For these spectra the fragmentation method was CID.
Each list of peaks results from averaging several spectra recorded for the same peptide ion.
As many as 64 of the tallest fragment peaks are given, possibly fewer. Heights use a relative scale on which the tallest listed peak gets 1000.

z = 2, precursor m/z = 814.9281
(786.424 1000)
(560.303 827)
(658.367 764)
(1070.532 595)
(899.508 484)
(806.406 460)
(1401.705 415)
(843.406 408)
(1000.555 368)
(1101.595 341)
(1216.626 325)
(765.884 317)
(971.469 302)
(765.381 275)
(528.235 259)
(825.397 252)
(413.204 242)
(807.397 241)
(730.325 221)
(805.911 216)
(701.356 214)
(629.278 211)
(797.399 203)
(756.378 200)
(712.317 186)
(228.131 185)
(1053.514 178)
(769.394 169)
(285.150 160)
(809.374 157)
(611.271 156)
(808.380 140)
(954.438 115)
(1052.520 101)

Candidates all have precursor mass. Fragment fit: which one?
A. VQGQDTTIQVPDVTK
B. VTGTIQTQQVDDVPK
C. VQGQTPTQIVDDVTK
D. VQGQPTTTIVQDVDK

VQGQDTTIQVPDVTK, candidate A.

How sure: near certain, 99%
Interpreted peaks:
y6: 658.367
y7: 786.424
y8: 899.508
y9: 1000.555
y10: 1101.595
y11: 1216.626
y13: 1401.705
y13++: 701.356
y14++: 765.381
b2: 228.131
b3: 285.150
b4: 413.204
b5: 528.235
b6: 629.278
b7: 730.325
b8: 843.406
b9: 971.469
b10: 1070.532
y7-NH3: 769.394
y14-H2O++: 756.378
b6-H2O: 611.271
b7-H2O: 712.317
b8-H2O: 825.397
b9-NH3: 954.438
b10-H2O: 1052.520
b10-NH3: 1053.514
precursor-H2O++: 805.911
precursor-NH3++: 806.406
y14++ iso1: 765.884